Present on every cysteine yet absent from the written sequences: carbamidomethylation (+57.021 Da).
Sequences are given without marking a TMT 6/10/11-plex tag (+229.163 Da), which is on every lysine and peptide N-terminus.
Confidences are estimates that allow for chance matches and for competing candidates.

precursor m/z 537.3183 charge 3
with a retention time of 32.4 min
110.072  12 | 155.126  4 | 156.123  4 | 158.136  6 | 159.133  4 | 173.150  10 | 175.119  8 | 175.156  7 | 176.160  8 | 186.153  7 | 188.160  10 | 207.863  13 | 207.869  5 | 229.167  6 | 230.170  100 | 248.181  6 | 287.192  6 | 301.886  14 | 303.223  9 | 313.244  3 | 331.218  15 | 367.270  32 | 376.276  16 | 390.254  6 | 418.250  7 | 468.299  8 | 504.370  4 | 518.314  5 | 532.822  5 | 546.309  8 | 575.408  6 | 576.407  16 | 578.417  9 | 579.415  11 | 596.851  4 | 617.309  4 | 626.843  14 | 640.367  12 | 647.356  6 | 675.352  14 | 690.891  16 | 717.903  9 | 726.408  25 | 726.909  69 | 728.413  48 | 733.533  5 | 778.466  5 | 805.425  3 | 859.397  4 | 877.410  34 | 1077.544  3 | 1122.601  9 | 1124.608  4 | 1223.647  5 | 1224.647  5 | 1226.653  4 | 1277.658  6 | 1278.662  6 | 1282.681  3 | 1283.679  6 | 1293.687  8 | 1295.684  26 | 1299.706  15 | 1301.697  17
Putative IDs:
- TSQESDKK - firm
Error: +2.4 ppm; Species: Mus musculus
Assignments:
mz,ion
376.276,y1
733.533,y2
367.270,y2++
468.299,y4++
532.822,y5++
596.851,y6++
640.367,y7++
331.218,b1
418.250,b2
546.309,b3
675.352,b4
877.410,b6
859.397,b6-H2O
303.223,a1
390.254,a2
518.314,a3
647.356,a4
230.170,tag ion

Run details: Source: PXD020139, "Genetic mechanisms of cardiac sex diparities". The sample was obtained from Mus musculus. Sample details: material: heart; mixed conditions: sexes and strains or genotypes in one TMT set; fraction: 3. Enzyme: trypsin. Note that the data were acquired on Q Exactive HF with HCD fragmentation.